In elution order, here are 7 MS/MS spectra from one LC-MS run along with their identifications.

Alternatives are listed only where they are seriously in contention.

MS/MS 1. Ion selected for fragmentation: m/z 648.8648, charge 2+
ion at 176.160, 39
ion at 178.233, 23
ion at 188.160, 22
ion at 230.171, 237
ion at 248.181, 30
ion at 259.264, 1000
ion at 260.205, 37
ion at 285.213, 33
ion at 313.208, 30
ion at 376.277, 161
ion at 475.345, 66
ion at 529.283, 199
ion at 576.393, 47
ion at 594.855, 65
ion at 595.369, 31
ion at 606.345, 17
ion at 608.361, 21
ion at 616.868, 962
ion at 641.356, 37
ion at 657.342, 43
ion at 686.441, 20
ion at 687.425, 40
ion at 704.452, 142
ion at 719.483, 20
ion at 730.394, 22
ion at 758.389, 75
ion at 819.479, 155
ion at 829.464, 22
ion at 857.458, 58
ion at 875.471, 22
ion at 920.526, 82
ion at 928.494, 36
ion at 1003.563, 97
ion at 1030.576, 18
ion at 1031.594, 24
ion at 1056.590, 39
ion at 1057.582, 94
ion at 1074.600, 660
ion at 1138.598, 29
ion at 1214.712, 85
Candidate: [TMT6plex]-M[Oxidation]TDQTVK[TMT6plex]
Estimated confidence: fairly confident
Formula: C49[13C]8H99N11[15N]2O18S
Identified fragments:
ion at 176.160, 39 [?]
ion at 178.233, 23 [?]
ion at 188.160, 22 [?]
ion at 230.171, 237 [intact tag]
ion at 248.181, 30 [?]
ion at 259.264, 1000 [?]
ion at 260.205, 37 [?]
ion at 285.213, 33 [?]
ion at 313.208, 30 [?]
ion at 376.277, 161 [y1]
ion at 475.345, 66 [y2]
ion at 529.283, 199 [b3-CH4SO]
ion at 576.393, 47 [y3]
ion at 594.855, 65 [?]
ion at 595.369, 31 [?]
ion at 606.345, 17 [?]
ion at 608.361, 21 [?]
ion at 616.868, 962 [precursor-CH4SO^2]
ion at 641.356, 37 [?]
ion at 657.342, 43 [b4-CH4SO]
ion at 686.441, 20 [y4-H2O]
ion at 687.425, 40 [y4-NH3]
ion at 704.452, 142 [y4]
ion at 719.483, 20 [?]
ion at 730.394, 22 [?]
ion at 758.389, 75 [b5-CH4SO]
ion at 819.479, 155 [y5]
ion at 829.464, 22 [?]
ion at 857.458, 58 [b6-CH4SO]
ion at 875.471, 22 [?]
ion at 920.526, 82 [y6]
ion at 928.494, 36 [?]
ion at 1003.563, 97 [?]
ion at 1030.576, 18 [?]
ion at 1031.594, 24 [?]
ion at 1056.590, 39 [?]
ion at 1057.582, 94 [?]
ion at 1074.600, 660 [?]
ion at 1138.598, 29 [?]
ion at 1214.712, 85 [?]

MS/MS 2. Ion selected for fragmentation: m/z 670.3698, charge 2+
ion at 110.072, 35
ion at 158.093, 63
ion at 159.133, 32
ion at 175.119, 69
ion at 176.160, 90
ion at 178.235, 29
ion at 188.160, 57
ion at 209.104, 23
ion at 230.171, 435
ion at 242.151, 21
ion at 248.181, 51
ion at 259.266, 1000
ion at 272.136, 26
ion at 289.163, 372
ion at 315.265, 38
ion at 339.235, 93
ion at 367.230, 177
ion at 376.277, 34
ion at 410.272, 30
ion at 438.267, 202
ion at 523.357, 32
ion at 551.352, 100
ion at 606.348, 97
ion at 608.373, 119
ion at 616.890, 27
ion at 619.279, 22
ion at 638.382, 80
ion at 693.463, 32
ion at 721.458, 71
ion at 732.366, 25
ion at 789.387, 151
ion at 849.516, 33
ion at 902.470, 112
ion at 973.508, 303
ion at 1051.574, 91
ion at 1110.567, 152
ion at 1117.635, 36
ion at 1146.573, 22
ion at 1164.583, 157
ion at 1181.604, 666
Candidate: [TMT6plex]-HAIGLQSDGGR
Estimated confidence: confident
Formula: C53[13C]4H95N18[15N]O18
Identified fragments:
ion at 110.072, 35 [imm. H]
ion at 158.093, 63 [y1-NH3]
ion at 159.133, 32 [?]
ion at 175.119, 69 [y1]
ion at 176.160, 90 [?]
ion at 178.235, 29 [?]
ion at 188.160, 57 [?]
ion at 209.104, 23 [?]
ion at 230.171, 435 [intact tag]
ion at 242.151, 21 [LQ internal]
ion at 248.181, 51 [?]
ion at 259.266, 1000 [?]
ion at 272.136, 26 [y3-NH3]
ion at 289.163, 372 [y3]
ion at 315.265, 38 [?]
ion at 339.235, 93 [a1]
ion at 367.230, 177 [b1]
ion at 376.277, 34 [?]
ion at 410.272, 30 [a2]
ion at 438.267, 202 [b2]
ion at 523.357, 32 [a3]
ion at 551.352, 100 [b3]
ion at 606.348, 97 [?]
ion at 608.373, 119 [b4]
ion at 616.890, 27 [?]
ion at 619.279, 22 [y6]
ion at 638.382, 80 [?]
ion at 693.463, 32 [a5]
ion at 721.458, 71 [b5]
ion at 732.366, 25 [y7]
ion at 789.387, 151 [y8]
ion at 849.516, 33 [b6]
ion at 902.470, 112 [y9]
ion at 973.508, 303 [y10]
ion at 1051.574, 91 [b8]
ion at 1110.567, 152 [?]
ion at 1117.635, 36 [?]
ion at 1146.573, 22 [?]
ion at 1164.583, 157 [?]
ion at 1181.604, 666 [?]

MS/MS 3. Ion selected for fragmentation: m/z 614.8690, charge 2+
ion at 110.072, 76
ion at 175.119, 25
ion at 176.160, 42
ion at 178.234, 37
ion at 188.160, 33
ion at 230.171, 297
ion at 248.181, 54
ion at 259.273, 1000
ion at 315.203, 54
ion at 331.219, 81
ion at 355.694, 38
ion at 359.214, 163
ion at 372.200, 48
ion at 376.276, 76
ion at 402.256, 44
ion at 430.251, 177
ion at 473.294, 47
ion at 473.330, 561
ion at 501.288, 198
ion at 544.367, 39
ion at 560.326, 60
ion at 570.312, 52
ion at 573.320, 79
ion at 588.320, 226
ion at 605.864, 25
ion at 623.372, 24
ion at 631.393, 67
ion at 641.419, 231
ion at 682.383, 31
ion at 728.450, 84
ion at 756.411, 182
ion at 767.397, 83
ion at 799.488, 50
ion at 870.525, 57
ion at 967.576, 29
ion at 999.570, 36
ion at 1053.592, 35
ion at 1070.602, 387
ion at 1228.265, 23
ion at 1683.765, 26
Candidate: [TMT6plex]-EAASPAPK[TMT6plex]
Estimated confidence: confident
Formula: C49[13C]8H95N11[15N]2O16
Identified fragments:
ion at 110.072, 76 [?]
ion at 175.119, 25 [?]
ion at 176.160, 42 [?]
ion at 178.234, 37 [?]
ion at 188.160, 33 [?]
ion at 230.171, 297 [intact tag]
ion at 248.181, 54 [?]
ion at 259.273, 1000 [?]
ion at 315.203, 54 [?]
ion at 331.219, 81 [a1]
ion at 355.694, 38 [?]
ion at 359.214, 163 [b1]
ion at 372.200, 48 [?]
ion at 376.276, 76 [y1]
ion at 402.256, 44 [a2]
ion at 430.251, 177 [b2]
ion at 473.294, 47 [a3]
ion at 473.330, 561 [y2]
ion at 501.288, 198 [b3]
ion at 544.367, 39 [y3]
ion at 560.326, 60 [a4]
ion at 570.312, 52 [b4-H2O]
ion at 573.320, 79 [?]
ion at 588.320, 226 [b4]
ion at 605.864, 25 [precursor-H2O^2]
ion at 623.372, 24 [?]
ion at 631.393, 67 [?]
ion at 641.419, 231 [y4]
ion at 682.383, 31 [?]
ion at 728.450, 84 [y5]
ion at 756.411, 182 [b6]
ion at 767.397, 83 [?]
ion at 799.488, 50 [y6]
ion at 870.525, 57 [y7]
ion at 967.576, 29 [?]
ion at 999.570, 36 [?]
ion at 1053.592, 35 [?]
ion at 1070.602, 387 [?]
ion at 1228.265, 23 [?]
ion at 1683.765, 26 [?]

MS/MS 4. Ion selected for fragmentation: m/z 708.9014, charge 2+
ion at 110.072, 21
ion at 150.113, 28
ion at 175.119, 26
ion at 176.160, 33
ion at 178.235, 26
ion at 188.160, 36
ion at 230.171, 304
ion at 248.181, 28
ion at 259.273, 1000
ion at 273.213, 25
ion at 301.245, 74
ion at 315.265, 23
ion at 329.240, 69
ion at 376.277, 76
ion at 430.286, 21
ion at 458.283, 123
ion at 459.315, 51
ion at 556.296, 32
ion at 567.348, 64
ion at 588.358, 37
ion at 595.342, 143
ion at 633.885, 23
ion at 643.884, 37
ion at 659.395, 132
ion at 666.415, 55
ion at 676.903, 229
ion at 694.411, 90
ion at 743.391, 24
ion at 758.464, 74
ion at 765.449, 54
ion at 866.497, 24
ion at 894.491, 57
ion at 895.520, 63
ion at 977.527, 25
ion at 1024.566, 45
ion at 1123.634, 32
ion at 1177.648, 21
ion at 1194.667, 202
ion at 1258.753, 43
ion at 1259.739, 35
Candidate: [TMT6plex]-VEHVAEM[Oxidation]K[TMT6plex]
Estimated confidence: confident
Formula: C56[13C]8H107N13[15N]2O18S
Identified fragments:
ion at 110.072, 21 [imm. H]
ion at 150.113, 28 [?]
ion at 175.119, 26 [?]
ion at 176.160, 33 [?]
ion at 178.235, 26 [?]
ion at 188.160, 36 [?]
ion at 230.171, 304 [intact tag]
ion at 248.181, 28 [?]
ion at 259.273, 1000 [?]
ion at 273.213, 25 [?]
ion at 301.245, 74 [a1]
ion at 315.265, 23 [?]
ion at 329.240, 69 [b1]
ion at 376.277, 76 [y1]
ion at 430.286, 21 [a2]
ion at 458.283, 123 [b2]
ion at 459.315, 51 [y2-CH4SO]
ion at 556.296, 32 [?]
ion at 567.348, 64 [a3]
ion at 588.358, 37 [y3-CH4SO]
ion at 595.342, 143 [b3]
ion at 633.885, 23 [?]
ion at 643.884, 37 [?]
ion at 659.395, 132 [y4-CH4SO]
ion at 666.415, 55 [a4]
ion at 676.903, 229 [precursor-CH4SO^2]
ion at 694.411, 90 [b4]
ion at 743.391, 24 [?]
ion at 758.464, 74 [y5-CH4SO]
ion at 765.449, 54 [b5]
ion at 866.497, 24 [a6]
ion at 894.491, 57 [b6]
ion at 895.520, 63 [y6-CH4SO]
ion at 977.527, 25 [b7-CH4SO]
ion at 1024.566, 45 [y7-CH4SO]
ion at 1123.634, 32 [?]
ion at 1177.648, 21 [?]
ion at 1194.667, 202 [?]
ion at 1258.753, 43 [?]
ion at 1259.739, 35 [?]

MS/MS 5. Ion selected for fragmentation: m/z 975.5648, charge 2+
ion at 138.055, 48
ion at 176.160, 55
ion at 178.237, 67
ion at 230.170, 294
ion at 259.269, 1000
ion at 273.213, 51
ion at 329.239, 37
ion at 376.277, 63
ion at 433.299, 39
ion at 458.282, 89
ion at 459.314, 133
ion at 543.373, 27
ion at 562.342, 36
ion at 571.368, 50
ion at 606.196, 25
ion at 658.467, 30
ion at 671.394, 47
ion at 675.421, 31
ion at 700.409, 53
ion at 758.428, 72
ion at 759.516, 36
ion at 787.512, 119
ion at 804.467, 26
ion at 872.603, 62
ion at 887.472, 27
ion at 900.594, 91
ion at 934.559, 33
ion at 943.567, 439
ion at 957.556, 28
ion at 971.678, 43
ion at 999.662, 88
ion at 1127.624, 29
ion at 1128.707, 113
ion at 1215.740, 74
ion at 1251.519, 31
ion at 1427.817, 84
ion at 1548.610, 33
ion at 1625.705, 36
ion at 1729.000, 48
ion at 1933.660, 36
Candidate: [TMT6plex]-AK[TMT6plex]EIVESPDM[Oxidation]K[TMT6plex]
Estimated confidence: confident
Formula: C77[13C]12H151N16[15N]3O26S
Identified fragments:
ion at 138.055, 48 [?]
ion at 176.160, 55 [?]
ion at 178.237, 67 [?]
ion at 230.170, 294 [intact tag]
ion at 259.269, 1000 [?]
ion at 273.213, 51 [a1]
ion at 329.239, 37 [?]
ion at 376.277, 63 [y1]
ion at 433.299, 39 [?]
ion at 458.282, 89 [?]
ion at 459.314, 133 [y2-CH4SO]
ion at 543.373, 27 [?]
ion at 562.342, 36 [?]
ion at 571.368, 50 [?]
ion at 606.196, 25 [?]
ion at 658.467, 30 [b2]
ion at 671.394, 47 [y4-CH4SO]
ion at 675.421, 31 [?]
ion at 700.409, 53 [?]
ion at 758.428, 72 [y5-CH4SO]
ion at 759.516, 36 [a3]
ion at 787.512, 119 [b3]
ion at 804.467, 26 [?]
ion at 872.603, 62 [a4]
ion at 887.472, 27 [y6-CH4SO]
ion at 900.594, 91 [b4]
ion at 934.559, 33 [?]
ion at 943.567, 439 [precursor-CH4SO^2]
ion at 957.556, 28 [?]
ion at 971.678, 43 [?]
ion at 999.662, 88 [b5]
ion at 1127.624, 29 [?]
ion at 1128.707, 113 [b6]
ion at 1215.740, 74 [b7]
ion at 1251.519, 31 [?]
ion at 1427.817, 84 [b9]
ion at 1548.610, 33 [?]
ion at 1625.705, 36 [?]
ion at 1729.000, 48 [?]
ion at 1933.660, 36 [?]

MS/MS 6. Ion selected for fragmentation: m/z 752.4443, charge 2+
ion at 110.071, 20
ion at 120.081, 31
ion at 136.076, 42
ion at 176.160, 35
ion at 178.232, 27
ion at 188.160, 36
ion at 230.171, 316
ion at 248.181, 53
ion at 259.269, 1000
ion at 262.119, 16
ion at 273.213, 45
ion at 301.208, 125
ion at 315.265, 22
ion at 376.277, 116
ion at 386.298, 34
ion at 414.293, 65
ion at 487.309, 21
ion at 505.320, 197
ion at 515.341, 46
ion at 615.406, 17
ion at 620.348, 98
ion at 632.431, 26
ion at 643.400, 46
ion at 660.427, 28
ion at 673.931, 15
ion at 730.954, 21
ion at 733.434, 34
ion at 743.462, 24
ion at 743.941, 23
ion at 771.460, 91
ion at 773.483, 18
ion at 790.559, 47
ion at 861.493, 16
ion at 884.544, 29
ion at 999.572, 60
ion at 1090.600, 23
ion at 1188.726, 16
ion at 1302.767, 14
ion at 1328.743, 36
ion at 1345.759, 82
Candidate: [TMT6plex]-AITQQLDEK[TMT6plex]
Estimated confidence: confident
Formula: C60[13C]8H116N14[15N]2O21
Identified fragments:
ion at 110.071, 20 [?]
ion at 120.081, 31 [?]
ion at 136.076, 42 [?]
ion at 176.160, 35 [?]
ion at 178.232, 27 [?]
ion at 188.160, 36 [?]
ion at 230.171, 316 [intact tag]
ion at 248.181, 53 [?]
ion at 259.269, 1000 [?]
ion at 262.119, 16 [?]
ion at 273.213, 45 [a1]
ion at 301.208, 125 [b1]
ion at 315.265, 22 [?]
ion at 376.277, 116 [y1]
ion at 386.298, 34 [a2]
ion at 414.293, 65 [b2]
ion at 487.309, 21 [y2-H2O]
ion at 505.320, 197 [y2]
ion at 515.341, 46 [b3]
ion at 615.406, 17 [a4]
ion at 620.348, 98 [y3]
ion at 632.431, 26 [?]
ion at 643.400, 46 [b4]
ion at 660.427, 28 [?]
ion at 673.931, 15 [?]
ion at 730.954, 21 [?]
ion at 733.434, 34 [y4]
ion at 743.462, 24 [a5]
ion at 743.941, 23 [?]
ion at 771.460, 91 [b5]
ion at 773.483, 18 [?]
ion at 790.559, 47 [?]
ion at 861.493, 16 [y5]
ion at 884.544, 29 [b6]
ion at 999.572, 60 [b7]
ion at 1090.600, 23 [y7]
ion at 1188.726, 16 [?]
ion at 1302.767, 14 [?]
ion at 1328.743, 36 [?]
ion at 1345.759, 82 [?]

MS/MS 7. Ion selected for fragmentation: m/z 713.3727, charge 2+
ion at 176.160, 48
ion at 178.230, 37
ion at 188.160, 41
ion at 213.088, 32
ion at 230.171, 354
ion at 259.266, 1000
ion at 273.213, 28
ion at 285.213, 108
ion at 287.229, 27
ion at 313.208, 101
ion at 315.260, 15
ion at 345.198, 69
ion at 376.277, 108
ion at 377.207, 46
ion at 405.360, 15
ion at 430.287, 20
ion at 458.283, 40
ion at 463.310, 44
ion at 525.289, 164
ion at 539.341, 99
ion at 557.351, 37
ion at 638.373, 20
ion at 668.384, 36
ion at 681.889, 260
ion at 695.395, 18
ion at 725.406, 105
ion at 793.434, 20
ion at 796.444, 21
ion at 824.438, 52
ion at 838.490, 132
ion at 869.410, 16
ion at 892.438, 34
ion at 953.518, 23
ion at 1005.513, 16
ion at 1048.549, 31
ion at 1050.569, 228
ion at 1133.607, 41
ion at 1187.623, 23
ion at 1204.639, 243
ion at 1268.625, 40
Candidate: [TMT6plex]-DIVMC[Carbamidomethyl]DSK[TMT6plex]
Estimated confidence: fairly confident
Formula: C54[13C]8H106N12[15N]2O19S2
Identified fragments:
ion at 176.160, 48 [?]
ion at 178.230, 37 [?]
ion at 188.160, 41 [?]
ion at 213.088, 32 [?]
ion at 230.171, 354 [intact tag]
ion at 259.266, 1000 [?]
ion at 273.213, 28 [?]
ion at 285.213, 108 [?]
ion at 287.229, 27 [?]
ion at 313.208, 101 [?]
ion at 315.260, 15 [?]
ion at 345.198, 69 [b1]
ion at 376.277, 108 [y1]
ion at 377.207, 46 [?]
ion at 405.360, 15 [?]
ion at 430.287, 20 [a2]
ion at 458.283, 40 [b2]
ion at 463.310, 44 [y2]
ion at 525.289, 164 [?]
ion at 539.341, 99 [b3-H2O]
ion at 557.351, 37 [b3]
ion at 638.373, 20 [?]
ion at 668.384, 36 [?]
ion at 681.889, 260 [?]
ion at 695.395, 18 [?]
ion at 725.406, 105 [?]
ion at 793.434, 20 [?]
ion at 796.444, 21 [?]
ion at 824.438, 52 [?]
ion at 838.490, 132 [?]
ion at 869.410, 16 [y5]
ion at 892.438, 34 [?]
ion at 953.518, 23 [?]
ion at 1005.513, 16 [?]
ion at 1048.549, 31 [?]
ion at 1050.569, 228 [?]
ion at 1133.607, 41 [?]
ion at 1187.623, 23 [?]
ion at 1204.639, 243 [?]
ion at 1268.625, 40 [?]
Likely interfering peptide: [TMT6plex]-M[Oxidation]PDIGEYK[TMT6plex], 2+, precursor 713.88. Ions: y3 = 668.384; y4 = 725.406; y5 = 838.490; y6 = 953.518; y7 = 1050.569

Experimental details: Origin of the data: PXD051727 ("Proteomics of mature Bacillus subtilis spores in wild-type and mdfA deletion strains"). This sample is of Bacillus subtilis PY79 origin. Experimental condition: strain: PY79; material: mature spores; extract: high pH reversed-phase peptide fraction; fraction: 3. Proteins were proteolysed with trypsin. MS instrument: Orbitrap Fusion.